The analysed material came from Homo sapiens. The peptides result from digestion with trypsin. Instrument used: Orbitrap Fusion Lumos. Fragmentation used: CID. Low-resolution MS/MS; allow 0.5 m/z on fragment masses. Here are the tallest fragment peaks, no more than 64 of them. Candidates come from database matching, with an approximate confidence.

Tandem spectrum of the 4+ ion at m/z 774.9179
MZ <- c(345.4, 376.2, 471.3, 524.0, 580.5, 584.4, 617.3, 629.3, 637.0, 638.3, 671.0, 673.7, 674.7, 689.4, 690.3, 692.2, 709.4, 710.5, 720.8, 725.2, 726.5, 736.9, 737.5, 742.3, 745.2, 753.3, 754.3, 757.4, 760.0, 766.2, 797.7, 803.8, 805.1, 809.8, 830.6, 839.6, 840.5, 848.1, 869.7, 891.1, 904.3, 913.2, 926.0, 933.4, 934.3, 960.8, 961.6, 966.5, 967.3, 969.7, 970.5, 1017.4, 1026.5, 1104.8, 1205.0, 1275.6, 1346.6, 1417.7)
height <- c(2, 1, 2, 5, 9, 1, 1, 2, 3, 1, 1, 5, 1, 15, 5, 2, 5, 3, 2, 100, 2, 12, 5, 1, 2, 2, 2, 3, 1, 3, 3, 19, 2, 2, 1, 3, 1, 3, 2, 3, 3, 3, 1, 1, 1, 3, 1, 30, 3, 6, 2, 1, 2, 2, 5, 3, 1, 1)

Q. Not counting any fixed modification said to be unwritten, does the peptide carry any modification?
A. Yep: a TMT 6/10/11-plex tag on K19 and a TMT 6/10/11-plex tag on K23.

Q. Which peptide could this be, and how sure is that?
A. SLPEEDVAEIQHAEEFLIK[TMT6plex]PESK[TMT6plex] - very high, 99%

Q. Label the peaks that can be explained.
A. 345.4 is y4^2; 524.0 is y5^2; 580.5 is y6^2; 637.0 is y7^2; 689.4 is y4; 690.3 is y4+i; 803.8 is b19^3 or y17-H2O^3; 913.2 is b16^2; 966.5 is y21^3; 969.7 is b17^2

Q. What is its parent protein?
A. H/ACA ribonucleoprotein complex subunit DKC1 (DKC1, O60832), residues 21 to 43.

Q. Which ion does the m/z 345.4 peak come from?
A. mz=345.4; ion=y4^2; description=the last 4 residues (PESK), charge 2+

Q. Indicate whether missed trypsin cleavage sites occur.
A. The peptide contains none.